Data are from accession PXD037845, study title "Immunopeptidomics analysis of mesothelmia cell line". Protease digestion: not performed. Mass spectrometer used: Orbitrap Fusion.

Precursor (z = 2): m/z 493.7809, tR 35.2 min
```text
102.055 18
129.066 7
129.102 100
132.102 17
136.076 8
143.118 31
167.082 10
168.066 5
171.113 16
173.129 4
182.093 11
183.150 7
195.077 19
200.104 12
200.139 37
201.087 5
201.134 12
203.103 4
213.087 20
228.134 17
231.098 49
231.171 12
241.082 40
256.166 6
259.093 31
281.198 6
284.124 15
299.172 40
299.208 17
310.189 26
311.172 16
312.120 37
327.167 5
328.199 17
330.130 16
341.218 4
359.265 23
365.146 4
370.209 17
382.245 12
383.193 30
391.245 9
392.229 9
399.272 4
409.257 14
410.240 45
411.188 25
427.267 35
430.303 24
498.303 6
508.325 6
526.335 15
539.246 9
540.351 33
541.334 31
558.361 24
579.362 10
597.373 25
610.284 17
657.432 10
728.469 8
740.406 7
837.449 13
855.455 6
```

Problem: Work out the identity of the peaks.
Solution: y(1) = 132.102, y(2) = 231.171, y(3) = 359.265, y(4) = 430.303, y(5) = 558.361, y(6) = 657.432, y(7) = 728.469, b(2) = 259.093, b(3) = 330.130, b(8) = 855.455, y(5)-NH3 = 541.334, b(2)-H2O = 241.082, b(3)-H2O = 312.120, b(4)-H2O = 411.188, b(5)-H2O = 539.246, b(6)-H2O = 610.284, b(8)-H2O = 837.449, a(1) = 102.055, a(2) = 231.098, int. AVQ = 299.172, int. AKV = 299.208, int. QAK = 328.199, int. AVQA = 370.209, int. VQAK = 427.267

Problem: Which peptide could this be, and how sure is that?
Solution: EEAVQAKVL 99%

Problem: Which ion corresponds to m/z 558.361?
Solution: The ion at m/z 558.361 is y(5), corresponding to the last 5 residues (QAKVL), charge 1+.

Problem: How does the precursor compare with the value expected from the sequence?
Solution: Since the calculated m/z is 493.7795, the error works out to +2.9 ppm.

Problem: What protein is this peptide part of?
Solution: Lysine-specific demethylase 2A (KDM2A, Q9Y2K7), residues 694 to 702.

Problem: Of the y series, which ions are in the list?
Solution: y1, y2, y3, y4, y5, y6 and y7.